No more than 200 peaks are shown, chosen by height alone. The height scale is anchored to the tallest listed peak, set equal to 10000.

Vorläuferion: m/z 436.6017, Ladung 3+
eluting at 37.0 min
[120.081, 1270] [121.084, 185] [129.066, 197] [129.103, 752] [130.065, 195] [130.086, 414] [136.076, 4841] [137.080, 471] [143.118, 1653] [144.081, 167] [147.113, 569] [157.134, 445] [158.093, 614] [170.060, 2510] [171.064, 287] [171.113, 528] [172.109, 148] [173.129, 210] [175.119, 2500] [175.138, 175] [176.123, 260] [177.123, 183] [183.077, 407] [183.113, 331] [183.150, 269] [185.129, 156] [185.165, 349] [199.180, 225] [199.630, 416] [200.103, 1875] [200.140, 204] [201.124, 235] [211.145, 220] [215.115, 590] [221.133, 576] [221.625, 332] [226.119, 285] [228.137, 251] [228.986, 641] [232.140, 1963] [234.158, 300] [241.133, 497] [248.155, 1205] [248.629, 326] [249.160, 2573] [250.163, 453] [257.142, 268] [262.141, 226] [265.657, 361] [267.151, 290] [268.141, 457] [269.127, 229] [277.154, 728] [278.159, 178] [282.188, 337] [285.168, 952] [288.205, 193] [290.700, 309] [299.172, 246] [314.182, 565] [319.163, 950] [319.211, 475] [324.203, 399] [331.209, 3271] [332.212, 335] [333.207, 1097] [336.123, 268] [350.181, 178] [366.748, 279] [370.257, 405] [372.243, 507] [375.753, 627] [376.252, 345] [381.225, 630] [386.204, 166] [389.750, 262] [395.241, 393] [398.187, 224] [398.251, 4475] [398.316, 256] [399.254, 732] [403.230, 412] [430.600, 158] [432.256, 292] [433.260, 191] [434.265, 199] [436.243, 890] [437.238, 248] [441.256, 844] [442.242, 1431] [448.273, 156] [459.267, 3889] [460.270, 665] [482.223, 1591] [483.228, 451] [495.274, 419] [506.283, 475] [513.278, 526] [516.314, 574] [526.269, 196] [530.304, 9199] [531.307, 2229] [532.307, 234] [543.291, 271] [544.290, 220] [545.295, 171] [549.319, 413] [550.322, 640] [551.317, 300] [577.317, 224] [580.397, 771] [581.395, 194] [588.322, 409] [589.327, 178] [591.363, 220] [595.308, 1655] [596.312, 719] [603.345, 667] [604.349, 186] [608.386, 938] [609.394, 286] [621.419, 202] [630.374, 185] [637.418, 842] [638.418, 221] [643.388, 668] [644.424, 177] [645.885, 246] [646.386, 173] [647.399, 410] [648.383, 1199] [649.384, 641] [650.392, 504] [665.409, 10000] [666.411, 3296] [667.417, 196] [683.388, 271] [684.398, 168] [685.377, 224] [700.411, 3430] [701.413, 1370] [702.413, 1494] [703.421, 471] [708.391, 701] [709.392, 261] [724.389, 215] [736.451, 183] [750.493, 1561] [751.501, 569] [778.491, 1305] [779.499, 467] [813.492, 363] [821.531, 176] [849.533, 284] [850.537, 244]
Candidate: QRLPLGIAQVGR, probability 99%
Mods: none | Molecular formula: C57H102N20O15 | Calculated monoisotopic mass: 1306.7834 Da | Error: -0.1 ppm | Precursor neutral mass: 1306.783 Da | Order taken from the database: Q1-R2
Peak labels: y(1) +R (175.119), y(2) +G (232.140), y(3) +V (331.209), y(4) +Q (459.267), y(5) +A (530.304), y(5)²⁺ (265.657), y(6) +I (643.388), y(7) +G (700.411), y(8) +L (813.492), b(2) +QR (285.168), b(3) +L (398.251), b(3)²⁺ (199.630), b(4)²⁺ +P (248.155), b(5) +L (608.386), b(6) +G (665.409), b(6)²⁺ (333.207), b(7) +I (778.491), b(7)²⁺ (389.750), b(8) +A (849.533), y(1)-NH3 (158.093), y(2)-NH3 (215.115), y(3)-NH3 (314.182), y(4)-H2O (441.256), y(4)-NH3 (442.242), y(4)-NH3²⁺ (221.625), y(5)-NH3 (513.278), y(5)-NH3²⁺ (257.142), y(7)-NH3 (683.388), b(2)-NH3 (268.141), b(3)-NH3 (381.225), b(5)-NH3 (591.363), b(6)-H2O (647.399), b(6)-NH3 (648.383), b(6)-H2O²⁺ (324.203), a(3) (370.257), a(5) (580.397), a(6) (637.418), a(7) (750.493), a(8) (821.531), parent-H2O³⁺ (430.600), int LG-CO (143.118), int IA-CO (157.134), int LG (171.113), int AQ-CO (172.109), int LP-CO (183.150), int IA (185.129), int AQ (200.103), int QV-CO (200.140), int LP (211.145), int QV (228.137), int AQV (299.172), y(1) M+1 (176.123), y(3) M+1 (332.212), b(3) M+1 (399.254), y(4) M+1 (460.270), y(5) M+1 (531.307), y(5) M+2 (532.307), a(5) M+1 (581.395), b(5) M+1 (609.394), a(6) M+1 (638.418), b(6)-NH3 M+1 (649.384), b(6)-NH3 M+2 (650.392), b(6) M+1 (666.411), b(6) M+2 (667.417), y(7) M+1 (701.413), a(7) M+1 (751.501), b(7) M+1 (779.499), b(8) M+1 (850.537)

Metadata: Experimental condition: organism: Metallosphaera javensis and Candidatus Micrarchaeota ARM-1; material: whole cells; treatment: co-culture with symbiont ARM-1. Proteins were subjected to digestion with trypsin. Fragmentation was carried out by HCD, with Orbitrap Exploris 480 as the instrument.